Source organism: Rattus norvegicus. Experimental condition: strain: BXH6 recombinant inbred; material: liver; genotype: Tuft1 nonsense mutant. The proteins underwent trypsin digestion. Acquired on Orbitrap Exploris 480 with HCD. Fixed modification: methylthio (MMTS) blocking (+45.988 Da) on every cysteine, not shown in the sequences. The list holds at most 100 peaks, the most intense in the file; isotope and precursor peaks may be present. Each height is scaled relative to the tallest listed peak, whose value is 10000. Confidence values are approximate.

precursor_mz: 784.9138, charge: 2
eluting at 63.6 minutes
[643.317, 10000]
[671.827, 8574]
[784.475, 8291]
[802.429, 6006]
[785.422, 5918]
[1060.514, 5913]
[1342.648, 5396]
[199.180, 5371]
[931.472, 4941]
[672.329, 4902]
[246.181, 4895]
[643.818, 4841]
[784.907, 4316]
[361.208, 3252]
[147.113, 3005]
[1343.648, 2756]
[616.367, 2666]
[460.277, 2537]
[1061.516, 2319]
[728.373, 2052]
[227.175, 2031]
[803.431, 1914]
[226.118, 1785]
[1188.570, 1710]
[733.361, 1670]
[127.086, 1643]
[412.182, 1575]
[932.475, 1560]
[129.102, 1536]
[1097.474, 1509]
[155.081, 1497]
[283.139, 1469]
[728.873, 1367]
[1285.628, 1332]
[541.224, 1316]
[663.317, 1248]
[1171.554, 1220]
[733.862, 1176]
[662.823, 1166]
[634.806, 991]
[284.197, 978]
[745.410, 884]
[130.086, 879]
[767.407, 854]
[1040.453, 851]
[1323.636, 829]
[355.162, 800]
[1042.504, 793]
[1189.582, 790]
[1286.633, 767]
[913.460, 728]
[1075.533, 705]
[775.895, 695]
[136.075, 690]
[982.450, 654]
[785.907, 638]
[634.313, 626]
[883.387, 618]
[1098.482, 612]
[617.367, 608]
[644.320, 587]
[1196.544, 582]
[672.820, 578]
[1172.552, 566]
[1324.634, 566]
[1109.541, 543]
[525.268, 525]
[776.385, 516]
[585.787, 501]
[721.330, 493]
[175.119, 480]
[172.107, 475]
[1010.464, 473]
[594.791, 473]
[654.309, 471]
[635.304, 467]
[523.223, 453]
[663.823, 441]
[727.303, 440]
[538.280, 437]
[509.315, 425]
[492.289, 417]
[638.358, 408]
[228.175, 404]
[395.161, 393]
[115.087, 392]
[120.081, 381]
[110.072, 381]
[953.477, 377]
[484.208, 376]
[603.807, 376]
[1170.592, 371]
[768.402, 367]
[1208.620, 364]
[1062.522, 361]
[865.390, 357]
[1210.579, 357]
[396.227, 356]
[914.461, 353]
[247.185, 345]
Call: LLGPQEEGEGVVDVK
Conf.: near certain, 99%
Competing matches: none
Molecular formula: C68H113N17O25
Monoisotopic mass: 1567.8094 Da
Share of listed intensity explained: 77%
Protein match: Peroxisomal membrane protein PEX14 (Pex14, Q642G4)
Location: 292-306
Residues the ladder does not order: G10-V11
Annotation: 127.086 (internal GP-CO), 129.102 (y1-H2O), 130.086 (y1-NH3), 147.113 (y1), 155.081 (internal GP), 199.180 (a2), 226.118 (internal PQ), 227.175 (b2), 246.181 (y2), 247.185 (y2 M+1), 283.139 (internal GPQ), 284.197 (b3), 355.162 (internal PQE), 361.208 (y3), 412.182 (internal GPQE), 460.277 (y4), 541.224 (internal PQEEG), 585.787 (y11-H2O 2+), 594.791 (y11 2+), 616.367 (y6), 617.367 (y6 M+1), 634.313 (y12-H2O 2+), 634.806 (y12-NH3 2+), 635.304 (y12-NH3 2+ M+1), 643.317 (y12 2+), 643.818 (y12 2+ M+1), 644.320 (y12 2+ M+2), 662.823 (y13-H2O 2+), 663.317 (y13-NH3 2+), 663.823 (y13-NH3 2+ M+1), 671.827 (y13 2+), 672.329 (y13 2+ M+1), 728.373 (y14 2+), 728.873 (y14 2+ M+1), 745.410 (y7), 784.907 (parent 2+), 802.429 (y8), 803.431 (y8 M+1), 913.460 (y9-H2O), 914.461 (y9-H2O M+1), 931.472 (y9), 932.475 (y9 M+1), 1042.504 (y10-H2O), 1060.514 (y10), 1061.516 (y10 M+1), 1062.522 (y10 M+2), 1109.541 (b11), 1171.554 (y11-NH3), 1172.552 (y11-NH3 M+1), 1188.570 (y11), 1189.582 (y11 M+1), 1208.620 (b12), 1285.628 (y12), 1286.633 (y12 M+1), 1323.636 (b13), 1324.634 (b13 M+1), 1342.648 (y13), 1343.648 (y13 M+1)